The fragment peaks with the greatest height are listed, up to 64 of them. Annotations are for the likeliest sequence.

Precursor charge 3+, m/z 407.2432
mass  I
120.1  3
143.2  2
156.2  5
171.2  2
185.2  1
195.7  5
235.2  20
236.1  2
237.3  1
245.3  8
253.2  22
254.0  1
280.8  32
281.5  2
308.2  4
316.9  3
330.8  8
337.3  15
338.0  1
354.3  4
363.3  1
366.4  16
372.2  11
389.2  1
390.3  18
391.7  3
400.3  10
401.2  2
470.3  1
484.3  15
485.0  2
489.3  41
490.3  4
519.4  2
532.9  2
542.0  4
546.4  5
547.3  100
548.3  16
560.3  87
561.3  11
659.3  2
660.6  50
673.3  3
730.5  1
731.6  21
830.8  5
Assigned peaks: F immonium 120.1 | y1 156.2 | y3²⁺ 195.7 | y2-H2O 235.2 | y4²⁺ 245.3 | y2 253.2 | y5²⁺ 280.8 | b4²⁺ 330.8 | y6²⁺ 337.3 | b5²⁺ 366.4 | a2 or y3-H2O 372.2 | y3 390.3 | b2 400.3 | b2+i 401.2 | b7²⁺ 484.3 | y4 489.3 | y4+i 490.3 | b8²⁺ 532.9 | b3 547.3 | b3+i 548.3 | y5 560.3 | y5+i 561.3 | b4 660.6 | y6 673.3 | b5 731.6 | b6 830.8
Matches:
1. (+229.16)-IGFIAVHPH (0.99)
Precursor mass error: +0.1 ppm | Backbone bonds with an ion: 7 of 8 | Protein's organism: Paratrimastix pyriformis | Residues the ladder does not order: I1-G2

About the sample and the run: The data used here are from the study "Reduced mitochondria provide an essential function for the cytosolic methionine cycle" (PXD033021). Species of origin: Paratrimastix pyriformis. The sample: material: cells; tmt channels: differential centrifugation subcellular fractions (LOPIT). Enzymatic digestion was performed using trypsin. Acquired on Orbitrap Fusion with CID. Low-resolution MS/MS; allow 0.5 m/z on fragment masses.